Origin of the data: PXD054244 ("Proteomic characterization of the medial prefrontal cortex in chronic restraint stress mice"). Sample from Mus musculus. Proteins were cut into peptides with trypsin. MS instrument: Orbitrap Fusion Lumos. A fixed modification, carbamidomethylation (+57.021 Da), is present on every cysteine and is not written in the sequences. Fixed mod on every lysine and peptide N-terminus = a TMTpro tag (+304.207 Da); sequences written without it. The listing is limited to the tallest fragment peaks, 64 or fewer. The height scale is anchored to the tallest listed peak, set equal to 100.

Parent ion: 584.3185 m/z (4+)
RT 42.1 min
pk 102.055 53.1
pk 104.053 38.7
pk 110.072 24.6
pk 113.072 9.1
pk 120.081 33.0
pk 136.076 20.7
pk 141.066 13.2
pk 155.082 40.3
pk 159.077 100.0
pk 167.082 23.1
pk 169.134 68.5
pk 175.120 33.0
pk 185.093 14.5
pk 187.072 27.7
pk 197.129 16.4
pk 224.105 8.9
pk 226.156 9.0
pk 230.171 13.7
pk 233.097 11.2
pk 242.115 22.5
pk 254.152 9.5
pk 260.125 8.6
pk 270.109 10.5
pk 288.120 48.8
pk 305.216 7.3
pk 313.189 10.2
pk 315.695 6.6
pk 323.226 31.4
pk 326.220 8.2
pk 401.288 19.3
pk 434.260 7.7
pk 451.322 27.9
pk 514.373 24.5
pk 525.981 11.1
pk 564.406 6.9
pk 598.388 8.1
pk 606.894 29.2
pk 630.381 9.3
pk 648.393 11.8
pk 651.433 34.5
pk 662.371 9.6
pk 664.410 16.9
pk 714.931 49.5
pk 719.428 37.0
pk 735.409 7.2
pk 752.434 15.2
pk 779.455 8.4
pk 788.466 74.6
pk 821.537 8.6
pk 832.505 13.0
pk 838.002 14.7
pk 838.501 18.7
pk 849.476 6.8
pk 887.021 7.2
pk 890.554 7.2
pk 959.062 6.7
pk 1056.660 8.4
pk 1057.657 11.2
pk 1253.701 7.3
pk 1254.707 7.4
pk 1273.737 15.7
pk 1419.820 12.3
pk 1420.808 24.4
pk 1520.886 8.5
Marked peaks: y1 = 175.120 | y3 = 401.288 | y4 = 514.373 | y5 = 651.433 | y5^2 = 326.220 | y7 = 821.537 | y8-H2O = 890.554 | y11-H2O = 1253.701 | immonium E = 102.055 | immonium M = 104.053 | immonium H = 110.072 | immonium F = 120.081 | tag ion = 305.216 | y11-H2O+i = 1254.707
Sequence: TGEMSGPVFTDSGIHIILR
Chance of being right: 90%
Mass error: +3.2 ppm; Bonds covered: 5 of 18; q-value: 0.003; From protein: Peptidyl-prolyl cis-trans isomerase NIMA-interacting 1 (Pin1, Q9QUR7); Residues: 145-163; Neutral mass: 2333.245 Da